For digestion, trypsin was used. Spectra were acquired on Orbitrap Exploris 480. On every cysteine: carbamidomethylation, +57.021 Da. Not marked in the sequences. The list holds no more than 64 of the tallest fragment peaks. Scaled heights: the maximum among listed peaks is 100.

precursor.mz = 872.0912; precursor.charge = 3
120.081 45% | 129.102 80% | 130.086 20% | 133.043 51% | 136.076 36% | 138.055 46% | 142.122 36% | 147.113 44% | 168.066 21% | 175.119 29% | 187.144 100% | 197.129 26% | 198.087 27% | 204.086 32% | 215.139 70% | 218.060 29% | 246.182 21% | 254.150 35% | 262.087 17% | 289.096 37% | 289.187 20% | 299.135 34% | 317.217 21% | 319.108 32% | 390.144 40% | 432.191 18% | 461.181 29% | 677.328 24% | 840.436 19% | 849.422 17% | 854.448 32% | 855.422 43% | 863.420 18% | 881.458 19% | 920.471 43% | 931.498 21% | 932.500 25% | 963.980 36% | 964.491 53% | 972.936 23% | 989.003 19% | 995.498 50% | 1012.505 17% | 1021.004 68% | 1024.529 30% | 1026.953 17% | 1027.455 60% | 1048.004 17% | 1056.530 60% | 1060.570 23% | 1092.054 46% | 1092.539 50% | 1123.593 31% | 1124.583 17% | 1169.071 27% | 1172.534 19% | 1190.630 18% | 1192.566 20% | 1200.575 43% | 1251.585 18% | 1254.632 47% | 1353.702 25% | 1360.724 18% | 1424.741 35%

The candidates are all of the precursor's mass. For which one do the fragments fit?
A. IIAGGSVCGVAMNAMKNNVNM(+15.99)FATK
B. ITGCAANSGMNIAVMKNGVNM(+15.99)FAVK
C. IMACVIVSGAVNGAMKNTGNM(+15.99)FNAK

The answer is B.

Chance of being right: 0.99
Labelled peaks:
y1: 147.113
y2: 246.182
y3: 317.217
y8: 881.458
y9: 995.498
y10: 1123.593
y11: 1254.632
y12: 1353.702
y13: 1424.741
y17^2: 920.471
y18^2: 963.980
y19^2: 1021.004
y20^2: 1056.530
y21^2: 1092.054
y23^2: 1200.575
b2: 215.139
b4: 432.191
y1-H2O: 129.102
y1-NH3: 130.086
y9-CH4SO: 931.498
y11-CH4SO: 1190.630
y19-CH4SO^2: 989.003
y19-NH3^2: 1012.505
y20-CH4SO^2: 1024.529
y20-NH3^2: 1048.004
b2-H2O: 197.129
b3-H2O: 254.150
b12-H2O: 1172.534
a2: 187.144
internal GC: 218.060
internal NM(+15.99): 262.087
internal GCA: 289.096
internal TGC: 319.108
internal TGCA: 390.144
F immonium: 120.081
C(cam) immonium: 133.043